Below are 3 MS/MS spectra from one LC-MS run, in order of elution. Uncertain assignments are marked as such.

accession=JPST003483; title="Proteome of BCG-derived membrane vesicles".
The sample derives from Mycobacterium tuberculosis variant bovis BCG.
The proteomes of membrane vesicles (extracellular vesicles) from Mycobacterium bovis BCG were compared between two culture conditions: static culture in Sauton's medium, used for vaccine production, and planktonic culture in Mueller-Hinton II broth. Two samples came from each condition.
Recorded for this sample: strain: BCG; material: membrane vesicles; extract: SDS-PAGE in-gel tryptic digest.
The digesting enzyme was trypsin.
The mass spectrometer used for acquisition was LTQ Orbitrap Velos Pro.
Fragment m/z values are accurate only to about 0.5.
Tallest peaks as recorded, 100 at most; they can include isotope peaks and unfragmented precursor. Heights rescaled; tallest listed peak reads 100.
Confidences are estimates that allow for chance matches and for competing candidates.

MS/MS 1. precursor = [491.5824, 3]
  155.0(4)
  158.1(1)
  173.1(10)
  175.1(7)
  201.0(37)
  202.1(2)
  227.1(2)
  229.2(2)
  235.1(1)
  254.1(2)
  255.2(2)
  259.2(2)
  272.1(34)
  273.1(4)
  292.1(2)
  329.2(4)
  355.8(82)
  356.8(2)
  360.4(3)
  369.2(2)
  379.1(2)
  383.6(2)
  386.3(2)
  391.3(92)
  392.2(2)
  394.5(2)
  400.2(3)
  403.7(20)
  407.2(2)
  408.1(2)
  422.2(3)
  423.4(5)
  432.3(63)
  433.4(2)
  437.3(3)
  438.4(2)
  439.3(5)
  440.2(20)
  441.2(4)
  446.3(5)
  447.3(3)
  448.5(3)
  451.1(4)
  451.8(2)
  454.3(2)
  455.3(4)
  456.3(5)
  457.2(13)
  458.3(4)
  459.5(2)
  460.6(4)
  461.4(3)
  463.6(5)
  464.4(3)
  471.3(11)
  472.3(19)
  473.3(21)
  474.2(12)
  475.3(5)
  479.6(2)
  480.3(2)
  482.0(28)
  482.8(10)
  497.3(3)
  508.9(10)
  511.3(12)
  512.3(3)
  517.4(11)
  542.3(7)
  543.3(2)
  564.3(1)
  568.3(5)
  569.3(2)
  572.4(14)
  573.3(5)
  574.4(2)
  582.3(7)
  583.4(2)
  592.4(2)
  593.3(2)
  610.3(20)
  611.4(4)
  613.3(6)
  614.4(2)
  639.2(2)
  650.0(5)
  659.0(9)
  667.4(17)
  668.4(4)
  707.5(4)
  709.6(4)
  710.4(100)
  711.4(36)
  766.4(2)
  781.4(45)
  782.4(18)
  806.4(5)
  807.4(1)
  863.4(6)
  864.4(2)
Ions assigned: 175.1 (y1); 329.2 (y3); 457.2 (y4); 766.4 (y6); 863.4 (y7); 432.3 (y7^2); 482.0 (y8^2); 517.4 (y9^2); 659.0 (y12^2); 440.2 (b4); 511.3 (b5); 508.9 (b9^2); 439.3 (y4-18); 572.4 (y5 or b10^2); 610.3 (b6 or y11^2); 441.2 (b4 13C); 458.3 (y4 13C); 512.3 (b5 13C); 864.4 (y7 13C)
Rank 1: RPADAVPH[Carbamidomethyl]DQPGR
How sure: highly likely
Close rivals: -
PTMs: carbamidomethylation on H8; Calculated mass: 1471.7280 Da; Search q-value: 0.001

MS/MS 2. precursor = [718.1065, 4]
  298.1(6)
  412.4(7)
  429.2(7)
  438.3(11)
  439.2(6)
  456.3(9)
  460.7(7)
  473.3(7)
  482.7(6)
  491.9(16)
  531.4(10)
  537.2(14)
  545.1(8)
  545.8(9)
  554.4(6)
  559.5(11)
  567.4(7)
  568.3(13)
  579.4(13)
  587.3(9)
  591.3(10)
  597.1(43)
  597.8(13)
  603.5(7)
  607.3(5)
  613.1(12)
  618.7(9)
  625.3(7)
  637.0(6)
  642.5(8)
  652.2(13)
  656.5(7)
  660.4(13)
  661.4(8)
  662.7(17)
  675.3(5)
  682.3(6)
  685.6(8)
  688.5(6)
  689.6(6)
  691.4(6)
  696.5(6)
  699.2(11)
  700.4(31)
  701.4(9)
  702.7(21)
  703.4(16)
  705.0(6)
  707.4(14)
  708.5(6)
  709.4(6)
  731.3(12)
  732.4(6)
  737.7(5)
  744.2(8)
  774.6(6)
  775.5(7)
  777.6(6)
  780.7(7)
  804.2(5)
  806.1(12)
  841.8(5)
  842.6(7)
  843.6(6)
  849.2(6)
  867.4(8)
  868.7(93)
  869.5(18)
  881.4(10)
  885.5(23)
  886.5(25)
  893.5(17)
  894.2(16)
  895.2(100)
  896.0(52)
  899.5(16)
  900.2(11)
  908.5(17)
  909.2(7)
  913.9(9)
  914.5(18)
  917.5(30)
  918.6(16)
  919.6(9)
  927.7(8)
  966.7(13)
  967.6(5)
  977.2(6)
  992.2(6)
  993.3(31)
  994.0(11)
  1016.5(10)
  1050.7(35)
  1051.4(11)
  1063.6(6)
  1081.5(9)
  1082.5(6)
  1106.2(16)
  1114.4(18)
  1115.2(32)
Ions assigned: 531.4 (y5); 660.4 (y6); 731.3 (y7); 917.5 (y9); 1016.5 (y10); 895.2 (y17^2); 597.1 (y17^3); 993.3 (y19^2); 1050.7 (y20^2); 456.3 (b4); 885.5 (b7); 1081.5 (b9); 927.7 (b16^2); 977.2 (b17^2); 899.5 (y9-18); 438.3 (b4-18); 867.4 (b7-18); 1063.6 (b9-18); 642.5 (b5 or y6-18); 732.4 (y7 13C); 918.6 (y9 13C); 1082.5 (b9 13C)
Rank 1: QTLLWQDPVPAVSHDLVGEAEIASLK + an iron(III) ion in place of three protons (+52.911 Da) (site open)
How sure: about even
Close rivals: -

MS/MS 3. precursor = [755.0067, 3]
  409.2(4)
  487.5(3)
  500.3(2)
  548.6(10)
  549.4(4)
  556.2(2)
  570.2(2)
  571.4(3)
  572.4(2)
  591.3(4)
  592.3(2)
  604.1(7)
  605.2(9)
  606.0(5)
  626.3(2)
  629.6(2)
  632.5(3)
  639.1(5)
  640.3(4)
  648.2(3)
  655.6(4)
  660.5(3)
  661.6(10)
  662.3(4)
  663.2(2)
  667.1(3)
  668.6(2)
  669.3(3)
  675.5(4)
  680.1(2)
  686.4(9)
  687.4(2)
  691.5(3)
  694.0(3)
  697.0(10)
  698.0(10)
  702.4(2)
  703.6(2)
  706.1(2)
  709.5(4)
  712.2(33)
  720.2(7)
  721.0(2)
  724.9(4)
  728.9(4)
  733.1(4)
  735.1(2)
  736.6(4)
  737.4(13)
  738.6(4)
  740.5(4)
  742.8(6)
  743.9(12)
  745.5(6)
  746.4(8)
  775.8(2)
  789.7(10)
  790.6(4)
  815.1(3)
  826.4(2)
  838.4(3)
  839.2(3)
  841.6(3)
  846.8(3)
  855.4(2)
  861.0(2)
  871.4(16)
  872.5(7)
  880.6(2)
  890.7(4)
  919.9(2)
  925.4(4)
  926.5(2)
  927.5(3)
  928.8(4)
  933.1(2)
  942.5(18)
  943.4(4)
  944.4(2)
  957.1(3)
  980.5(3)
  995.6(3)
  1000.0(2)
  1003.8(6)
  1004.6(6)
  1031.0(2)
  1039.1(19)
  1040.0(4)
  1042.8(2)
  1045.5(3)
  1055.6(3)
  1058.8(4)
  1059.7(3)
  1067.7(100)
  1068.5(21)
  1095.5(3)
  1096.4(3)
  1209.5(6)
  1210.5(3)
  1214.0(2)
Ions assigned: 409.2 (y3); 686.4 (y5); 871.4 (y7); 942.5 (y8); 1055.6 (y9); 1039.1 (y18^2); 639.1 (b5); 980.5 (b8); 1095.5 (b9); 548.6 (b9^2); 605.2 (b10^2); 661.6 (b11^2); 697.0 (b12^2); 789.7 (b14^2); 687.4 (y5 13C); 872.5 (y7 13C); 943.4 (y8 13C)
Rank 1: WAAQEEIVDLIANANYYAR with an iron(III) ion in place of three protons (+52.911 Da) (unlocalised)
How sure: about even
Close rivals: -